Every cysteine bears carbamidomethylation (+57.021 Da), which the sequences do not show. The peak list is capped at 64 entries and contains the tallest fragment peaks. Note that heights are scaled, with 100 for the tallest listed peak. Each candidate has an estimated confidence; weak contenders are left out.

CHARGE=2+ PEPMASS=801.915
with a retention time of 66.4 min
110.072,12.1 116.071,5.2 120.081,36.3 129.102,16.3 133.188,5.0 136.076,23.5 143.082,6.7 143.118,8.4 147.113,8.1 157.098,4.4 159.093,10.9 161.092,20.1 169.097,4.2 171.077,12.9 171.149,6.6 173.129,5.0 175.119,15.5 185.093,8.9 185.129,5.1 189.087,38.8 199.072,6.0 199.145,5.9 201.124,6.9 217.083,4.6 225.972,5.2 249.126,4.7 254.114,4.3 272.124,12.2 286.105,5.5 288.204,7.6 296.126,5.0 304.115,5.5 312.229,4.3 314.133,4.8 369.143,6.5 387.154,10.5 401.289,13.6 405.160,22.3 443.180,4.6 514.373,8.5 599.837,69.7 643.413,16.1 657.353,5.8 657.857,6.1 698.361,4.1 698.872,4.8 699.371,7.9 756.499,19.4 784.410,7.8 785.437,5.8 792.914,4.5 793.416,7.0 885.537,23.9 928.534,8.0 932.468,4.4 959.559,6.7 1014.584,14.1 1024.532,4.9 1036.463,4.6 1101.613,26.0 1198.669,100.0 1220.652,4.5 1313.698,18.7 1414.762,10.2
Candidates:
1) TSTDPSEEIEILLR, near certain
Backbone bonds with an ion: 12 of 13
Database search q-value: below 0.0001
Neutral mass: 1601.815 Da
Peak assignments: y1 = 175.119 | y2 = 288.204 | y3 = 401.289 | y4 = 514.373 | y5 = 643.413 | y6 = 756.499 | y7 = 885.537 | y8 = 1014.584 | y9 = 1101.613 | y10 = 1198.669 | y10^2 = 599.837 | y11 = 1313.698 | y11^2 = 657.353 | y12 = 1414.762 | b2 = 189.087 | b4 = 405.160 | y12-18^2 = 698.872 | y12-17^2 = 699.371 | b2-18 = 171.077 | b3-18 = 272.124 | b4-18 = 387.154 | a2 = 161.092 | prec-18^2 = 792.914 | int PS-28 = 157.098 | int PS = 185.093 | int TD-18 = 199.072 | int TD = 217.083 | int STD-18 = 286.105 | int TDP-18 = 296.126 | int STD = 304.115 | int TDP = 314.133 | int PSEE = 443.180 | y11^2+i = 657.857 | prec-18^2+i = 793.416

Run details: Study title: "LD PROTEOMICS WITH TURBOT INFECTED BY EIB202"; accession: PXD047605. Biological source: Scophthalmus maximus. Sample details: material: liver lipid droplets; time: 48 hours post-injection; treatment: PBS injection (control). Digested with trypsin. Spectra from Q Exactive HF, fragmentation method HCD.